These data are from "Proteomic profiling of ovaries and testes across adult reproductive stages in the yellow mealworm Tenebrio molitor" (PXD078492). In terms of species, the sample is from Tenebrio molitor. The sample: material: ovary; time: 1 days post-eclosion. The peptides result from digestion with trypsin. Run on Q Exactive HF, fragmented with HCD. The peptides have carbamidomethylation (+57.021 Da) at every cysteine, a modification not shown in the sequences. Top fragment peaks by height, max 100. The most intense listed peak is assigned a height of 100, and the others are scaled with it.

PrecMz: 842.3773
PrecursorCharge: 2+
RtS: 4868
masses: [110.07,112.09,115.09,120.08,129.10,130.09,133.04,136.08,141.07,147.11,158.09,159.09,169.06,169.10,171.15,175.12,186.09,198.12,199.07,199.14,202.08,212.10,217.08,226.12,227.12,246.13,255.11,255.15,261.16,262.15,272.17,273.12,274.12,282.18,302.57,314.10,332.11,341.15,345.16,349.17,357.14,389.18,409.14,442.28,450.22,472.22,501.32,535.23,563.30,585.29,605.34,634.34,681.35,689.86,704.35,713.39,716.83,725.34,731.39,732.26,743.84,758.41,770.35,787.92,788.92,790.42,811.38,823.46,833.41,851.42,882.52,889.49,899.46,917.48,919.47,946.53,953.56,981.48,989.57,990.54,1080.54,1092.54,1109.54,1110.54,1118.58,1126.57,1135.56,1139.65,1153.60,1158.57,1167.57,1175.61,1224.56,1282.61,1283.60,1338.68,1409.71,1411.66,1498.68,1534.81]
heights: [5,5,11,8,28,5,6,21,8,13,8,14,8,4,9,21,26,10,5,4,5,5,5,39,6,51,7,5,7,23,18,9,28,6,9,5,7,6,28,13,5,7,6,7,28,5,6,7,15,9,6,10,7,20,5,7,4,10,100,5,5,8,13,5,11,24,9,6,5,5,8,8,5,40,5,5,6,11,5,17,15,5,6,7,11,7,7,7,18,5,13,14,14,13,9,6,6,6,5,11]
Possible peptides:
#1 ANSEDSYWPALTSDK	firm, 99%
Chemical formula: C73H106N18O28
Calculated mass: 1682.7424 Da
Mass error: -1.4 ppm
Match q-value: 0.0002
Protein match: CS domain-containing protein (GEV33_006283, A0A8J6HLK4)
Residues: 84-98
Neutral mass: 1682.740 Da
Order not shown by the fragments: A1-N2, E4-D5, S13-D14
Ions assigned:
| m/z | ion |
|---|---|
| 129.10 | y1-H2O |
| 130.09 | y1-NH3 |
| 136.08 | immonium Y |
| 147.11 | y1 |
| 158.09 | a2 |
| 159.09 | immonium W |
| 169.06 | b2-NH3 |
| 186.09 | b2 |
| 255.11 | b3-H2O |
| 273.12 | b3 |
| 282.18 | internal PAL |
| 314.10 | internal SED-H2O |
| 332.11 | internal SED |
| 349.17 | y3 |
| 450.22 | y4 |
| 563.30 | y5 |
| 585.29 | internal PALTSD |
| 634.34 | y6 |
| 713.39 | y7-H2O |
| 731.39 | y7 |
| 899.46 | y8-H2O |
| 917.48 | y8 |
| 1080.54 | y9 |
| 1167.57 | y10 |
| 1498.68 | y13 |